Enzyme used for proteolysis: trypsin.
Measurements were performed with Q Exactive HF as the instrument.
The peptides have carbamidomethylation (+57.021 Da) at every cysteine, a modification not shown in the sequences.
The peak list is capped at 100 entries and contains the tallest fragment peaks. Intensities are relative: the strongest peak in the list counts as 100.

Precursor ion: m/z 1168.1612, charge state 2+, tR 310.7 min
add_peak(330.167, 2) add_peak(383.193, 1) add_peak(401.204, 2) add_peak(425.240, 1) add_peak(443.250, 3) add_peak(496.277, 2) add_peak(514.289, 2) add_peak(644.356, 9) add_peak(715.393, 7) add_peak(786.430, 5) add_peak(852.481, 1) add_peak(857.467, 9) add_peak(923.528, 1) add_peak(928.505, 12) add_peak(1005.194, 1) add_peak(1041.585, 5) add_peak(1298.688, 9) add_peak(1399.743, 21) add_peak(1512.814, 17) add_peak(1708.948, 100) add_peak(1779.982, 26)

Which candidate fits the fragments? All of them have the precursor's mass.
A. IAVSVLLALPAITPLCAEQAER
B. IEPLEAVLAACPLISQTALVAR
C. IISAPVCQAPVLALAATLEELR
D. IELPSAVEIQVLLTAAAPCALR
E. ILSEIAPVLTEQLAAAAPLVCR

It's E: ILSEIAPVLTEQLAAAAPLVCR.

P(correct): 0.99
Peak identities: 644.356 is y5, 715.393 is y6 +A, 786.430 is y7 +A, 857.467 is y8 +A, 928.505 is y9 +A, 1041.585 is y10 +L, 1298.688 is y12 +EQ, 1399.743 is y13 +T, 1512.814 is y14 +L, 1708.948 is y16 +PV, 1779.982 is y17 +A, 443.250 is b4, 425.240 is b4-H2O, 330.167 is LSE internal, 401.204 is SEIA internal